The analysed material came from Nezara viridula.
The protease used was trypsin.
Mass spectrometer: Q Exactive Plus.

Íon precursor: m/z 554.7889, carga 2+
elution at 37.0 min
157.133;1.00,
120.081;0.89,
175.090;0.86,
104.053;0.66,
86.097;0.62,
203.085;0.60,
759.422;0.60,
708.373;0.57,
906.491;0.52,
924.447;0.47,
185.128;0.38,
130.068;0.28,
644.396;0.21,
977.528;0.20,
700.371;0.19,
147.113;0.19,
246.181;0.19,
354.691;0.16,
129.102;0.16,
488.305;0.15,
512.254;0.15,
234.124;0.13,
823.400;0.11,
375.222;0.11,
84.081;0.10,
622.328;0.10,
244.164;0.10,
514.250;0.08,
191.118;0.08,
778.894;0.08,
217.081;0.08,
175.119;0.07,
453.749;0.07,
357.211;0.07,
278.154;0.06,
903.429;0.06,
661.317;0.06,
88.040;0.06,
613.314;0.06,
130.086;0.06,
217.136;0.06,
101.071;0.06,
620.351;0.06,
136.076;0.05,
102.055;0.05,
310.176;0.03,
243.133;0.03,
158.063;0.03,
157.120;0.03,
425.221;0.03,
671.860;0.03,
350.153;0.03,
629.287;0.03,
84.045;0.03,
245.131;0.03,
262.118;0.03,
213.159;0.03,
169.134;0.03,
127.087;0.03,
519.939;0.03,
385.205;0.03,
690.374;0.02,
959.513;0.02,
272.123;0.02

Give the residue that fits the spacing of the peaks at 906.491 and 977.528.
It works out to 71.037, which fits alanine (A) (residue mass 71.037).

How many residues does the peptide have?
10 residues.

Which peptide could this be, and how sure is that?
MAFN(deam)GVLEVK
ID confidence: firm, 99%

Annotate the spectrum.
147.11	y1+
246.18	y2+
375.22	y3+
488.31	y4+
644.40	y6+
759.42	y7+
906.49	y8+
453.75	y8++
977.53	y9+
203.09	b2+
350.15	b3+
129.10	y1-H2O+
130.09	y1-NH3+
357.21	y3-H2O+
959.51	y9-H2O+
175.09	a2+
213.16	int VL
243.13	int LE
272.12	int N(deam)GV
385.21	int N(deam)GVL
84.05	E-H2O immonium
84.08	K-NH3 immonium
86.10	L/I immonium
102.06	E immonium
104.05	M immonium
120.08	F immonium

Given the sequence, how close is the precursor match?
Calculated m/z 554.7890 implies an error of -0.2 ppm.

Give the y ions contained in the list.
y1, y2, y3, y4, y6, y7, y8 and y9.